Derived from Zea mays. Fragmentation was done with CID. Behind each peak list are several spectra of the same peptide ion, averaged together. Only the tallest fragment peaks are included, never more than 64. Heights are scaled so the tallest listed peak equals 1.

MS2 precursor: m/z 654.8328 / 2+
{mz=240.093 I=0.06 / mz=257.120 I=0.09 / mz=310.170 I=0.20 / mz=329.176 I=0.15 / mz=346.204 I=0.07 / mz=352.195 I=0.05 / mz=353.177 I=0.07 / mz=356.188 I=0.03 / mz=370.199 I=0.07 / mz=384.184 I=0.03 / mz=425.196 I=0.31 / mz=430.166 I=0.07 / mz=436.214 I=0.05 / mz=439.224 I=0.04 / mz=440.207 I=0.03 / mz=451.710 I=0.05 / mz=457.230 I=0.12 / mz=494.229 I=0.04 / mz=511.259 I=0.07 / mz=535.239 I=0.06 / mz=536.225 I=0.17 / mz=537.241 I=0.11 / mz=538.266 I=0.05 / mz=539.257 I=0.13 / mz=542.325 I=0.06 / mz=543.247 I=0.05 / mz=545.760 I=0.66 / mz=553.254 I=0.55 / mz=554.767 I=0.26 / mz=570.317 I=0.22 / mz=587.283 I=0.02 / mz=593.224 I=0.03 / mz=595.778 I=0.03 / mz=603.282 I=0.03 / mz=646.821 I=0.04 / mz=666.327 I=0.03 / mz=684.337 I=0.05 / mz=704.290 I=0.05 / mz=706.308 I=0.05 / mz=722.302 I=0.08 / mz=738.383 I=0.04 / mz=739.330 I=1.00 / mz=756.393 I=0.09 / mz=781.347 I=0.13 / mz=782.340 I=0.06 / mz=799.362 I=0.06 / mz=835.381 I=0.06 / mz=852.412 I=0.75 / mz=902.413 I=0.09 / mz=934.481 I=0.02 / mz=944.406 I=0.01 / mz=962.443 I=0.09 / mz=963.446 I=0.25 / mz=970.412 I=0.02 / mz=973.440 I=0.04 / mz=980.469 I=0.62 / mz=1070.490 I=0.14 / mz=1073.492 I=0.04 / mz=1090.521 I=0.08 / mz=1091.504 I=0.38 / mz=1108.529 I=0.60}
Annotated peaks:
310.170,y2
425.196,y3
553.254,y4
739.330,y5
852.412,y6
980.469,y7
1108.529,y8
554.767,y8++
329.176,b3
457.230,b4
570.317,b5
756.393,b6
535.239,y4-H2O
536.225,y4-NH3
722.302,y5-NH3
835.381,y6-NH3
963.446,y7-NH3
1090.521,y8-H2O
1091.504,y8-NH3
545.760,y8-H2O++
439.224,b4-H2O
440.207,b4-NH3
738.383,b6-H2O
542.325,a5
257.120,int QQ
356.188,int VQQ
370.199,int QQL
430.166,int WQD
543.247,int LWQD
593.224,int WQDY
Peptide call: TVQQLWQDYK
Reliability: 0.99
Alternatives: -
Mods: none
Chemical formula: C60H89N15O18
Calculated mass: 1307.6510 Da
Cleavages seen: 7 of 9
Order taken from the database: T1-V2, Y9-K10